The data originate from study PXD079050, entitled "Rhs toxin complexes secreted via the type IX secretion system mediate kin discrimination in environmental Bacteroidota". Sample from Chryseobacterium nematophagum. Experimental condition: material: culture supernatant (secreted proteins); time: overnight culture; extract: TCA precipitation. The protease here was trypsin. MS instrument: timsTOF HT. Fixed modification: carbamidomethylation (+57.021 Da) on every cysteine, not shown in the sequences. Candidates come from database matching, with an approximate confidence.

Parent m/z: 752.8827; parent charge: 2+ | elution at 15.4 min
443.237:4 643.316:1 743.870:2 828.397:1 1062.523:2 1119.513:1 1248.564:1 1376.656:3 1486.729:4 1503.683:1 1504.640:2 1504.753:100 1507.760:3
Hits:
- KKEYQNAAEPGNR (prob. 0.90)
PTMs: none
Chemical formula: C63H101N21O22
Theoretical neutral mass: 1503.7430 Da
Precursor error: +5.2 ppm
Intensity explained: 92%
Bonds covered: 6 of 12
Neutral mass: 1503.751 Da
Order not shown by the fragments: Y4-Q5, N6-A7, A8-E9, P10-R13
Fragment assignments: 443.24 (y4), 643.32 (y6), 828.40 (y8), 1119.51 (y10), 1248.56 (y11), 1376.66 (y12), 1062.52 (b9), 743.87 (precursor-H2O(2+)), 1504.75 (precursor)